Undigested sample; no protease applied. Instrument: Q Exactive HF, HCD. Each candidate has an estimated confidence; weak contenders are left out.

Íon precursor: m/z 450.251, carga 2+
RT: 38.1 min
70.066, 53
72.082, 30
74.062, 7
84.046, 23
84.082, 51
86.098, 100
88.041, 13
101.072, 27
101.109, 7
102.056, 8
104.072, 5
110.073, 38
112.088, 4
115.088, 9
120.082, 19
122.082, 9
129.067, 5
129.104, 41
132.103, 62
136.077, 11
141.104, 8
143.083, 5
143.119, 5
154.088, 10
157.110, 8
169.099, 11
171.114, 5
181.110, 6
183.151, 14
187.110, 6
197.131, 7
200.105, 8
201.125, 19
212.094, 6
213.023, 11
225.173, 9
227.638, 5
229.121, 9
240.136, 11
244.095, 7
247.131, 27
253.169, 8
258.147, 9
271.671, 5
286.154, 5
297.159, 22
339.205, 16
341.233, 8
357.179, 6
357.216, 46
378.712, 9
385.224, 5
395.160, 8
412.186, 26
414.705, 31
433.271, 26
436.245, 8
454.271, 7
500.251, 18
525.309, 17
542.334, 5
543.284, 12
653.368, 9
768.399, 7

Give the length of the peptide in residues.
8 residues in total.

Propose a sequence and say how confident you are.
1) KEVPAQDL (99%)

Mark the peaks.
70.07 P immonium, 72.08 V immonium, 84.05 E-H2O immonium, 84.08 K-NH3 immonium, 86.10 L/I immonium, 88.04 D immonium, 101.07 Q immonium, 101.11 a1, 102.06 E immonium, 132.10 y1, 141.10 PA-CO internal, 169.10 PA internal, 197.13 VP internal, 200.11 AQ internal, 227.64 b4^2, 229.12 y2-H2O, 240.14 b2-H2O, 244.10 QD internal, 247.13 y2, 258.15 b2, 297.16 PAQ internal, 339.21 b3-H2O, 357.18 y3-H2O, 357.22 b3, 412.19 PAQD internal, 454.27 b4, 525.31 b5, 543.28 y5, 653.37 b6, 768.40 b7

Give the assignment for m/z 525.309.
The ion at m/z 525.309 is b5, corresponding to the first 5 residues (KEVPA), charge 1+.